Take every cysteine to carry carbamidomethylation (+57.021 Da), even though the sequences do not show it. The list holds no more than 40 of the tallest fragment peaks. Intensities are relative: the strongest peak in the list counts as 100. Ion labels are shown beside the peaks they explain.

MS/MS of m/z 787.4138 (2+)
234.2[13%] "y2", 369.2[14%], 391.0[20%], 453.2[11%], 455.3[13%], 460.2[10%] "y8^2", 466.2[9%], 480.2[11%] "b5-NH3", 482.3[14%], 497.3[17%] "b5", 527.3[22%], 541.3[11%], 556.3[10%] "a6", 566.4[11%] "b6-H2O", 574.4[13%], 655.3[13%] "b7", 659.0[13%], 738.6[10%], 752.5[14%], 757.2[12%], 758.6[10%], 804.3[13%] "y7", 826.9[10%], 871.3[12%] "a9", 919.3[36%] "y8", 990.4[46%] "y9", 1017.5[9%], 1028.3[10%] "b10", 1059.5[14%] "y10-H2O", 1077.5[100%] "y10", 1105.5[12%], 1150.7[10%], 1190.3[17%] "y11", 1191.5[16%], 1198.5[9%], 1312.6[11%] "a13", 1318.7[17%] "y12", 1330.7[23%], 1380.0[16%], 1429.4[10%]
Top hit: AAIQLSADEEQALSK
Est. probability: 0.99
Competing matches: none
PTMs: none
Chemical formula: C66H112N18O26
Calculated mass: 1572.7995 Da
Bond coverage: 8 of 14
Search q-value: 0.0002
Precursor neutral mass: 1572.813 Da
Order not fixed by the main ion series: A1-I3, Q11-L13, S14-K15

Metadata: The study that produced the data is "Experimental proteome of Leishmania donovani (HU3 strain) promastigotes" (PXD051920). Species of origin: Leishmania donovani. Enzyme: trypsin. Recorded on LTQ Orbitrap Velos. MS2 resolution: low (0.5 m/z tolerance).